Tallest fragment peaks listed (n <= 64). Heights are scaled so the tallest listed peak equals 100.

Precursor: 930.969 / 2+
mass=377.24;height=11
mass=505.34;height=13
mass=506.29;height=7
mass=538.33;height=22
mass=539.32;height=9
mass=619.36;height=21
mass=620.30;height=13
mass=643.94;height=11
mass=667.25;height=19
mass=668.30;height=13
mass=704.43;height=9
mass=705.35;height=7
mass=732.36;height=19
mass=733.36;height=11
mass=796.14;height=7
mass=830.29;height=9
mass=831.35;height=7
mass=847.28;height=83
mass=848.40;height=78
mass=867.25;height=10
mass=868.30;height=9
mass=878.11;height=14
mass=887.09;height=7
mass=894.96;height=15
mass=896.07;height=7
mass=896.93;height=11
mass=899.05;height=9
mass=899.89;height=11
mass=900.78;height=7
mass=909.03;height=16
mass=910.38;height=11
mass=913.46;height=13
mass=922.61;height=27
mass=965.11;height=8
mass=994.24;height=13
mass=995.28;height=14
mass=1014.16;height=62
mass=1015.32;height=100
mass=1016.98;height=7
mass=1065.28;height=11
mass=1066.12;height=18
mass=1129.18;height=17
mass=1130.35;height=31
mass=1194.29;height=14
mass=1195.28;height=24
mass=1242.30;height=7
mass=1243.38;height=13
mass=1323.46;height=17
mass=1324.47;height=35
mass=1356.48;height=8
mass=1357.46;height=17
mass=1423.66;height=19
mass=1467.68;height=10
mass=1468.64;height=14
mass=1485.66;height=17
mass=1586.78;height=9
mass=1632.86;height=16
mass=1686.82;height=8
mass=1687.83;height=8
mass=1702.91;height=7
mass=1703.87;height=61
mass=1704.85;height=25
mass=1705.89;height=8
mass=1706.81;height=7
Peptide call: (+229.16)-FQNIDFAEEVYTR (99%)
PTMs: a TMT 6/10/11-plex tag on the N-terminus
Theoretical neutral mass: 1859.9257 Da
Intensity explained: 35%
Backbone bonds with an ion: 10 of 12
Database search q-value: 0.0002
Protein: Guanine deaminase (GDA, Q9Y2T3)
Species: Homo sapiens
Observed mass: 1859.923 Da
Residues whose order the peaks leave open: V10-T12
Peak labels:
377.24,b1
505.34,b2
538.33,y4
539.32,y4 M+1
619.36,b3
667.25,y5
704.43,a4
732.36,b4
733.36,b4 M+1
796.14,y6
830.29,b5-NH3
847.28,b5
867.25,y7
994.24,b6
1014.16,y8
1065.28,b7
1129.18,y9
1194.29,b8
1242.30,y10
1323.46,b9
1356.48,y11
1686.82,b12
1687.83,b12 M+1

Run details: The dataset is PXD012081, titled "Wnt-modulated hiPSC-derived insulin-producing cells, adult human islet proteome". The sample was taken from Homo sapiens. Sample conditions: run type: fraction series; material: hiPSC-derived pancreatic endocrine cells and adult pancreatic islets (mixed in TMT pool); extract: basic pH reversed-phase peptide fraction. The peptides result from digestion with trypsin. Fragmentation: CID; instrument: Orbitrap Fusion. MS2 resolution: low (0.5 m/z tolerance).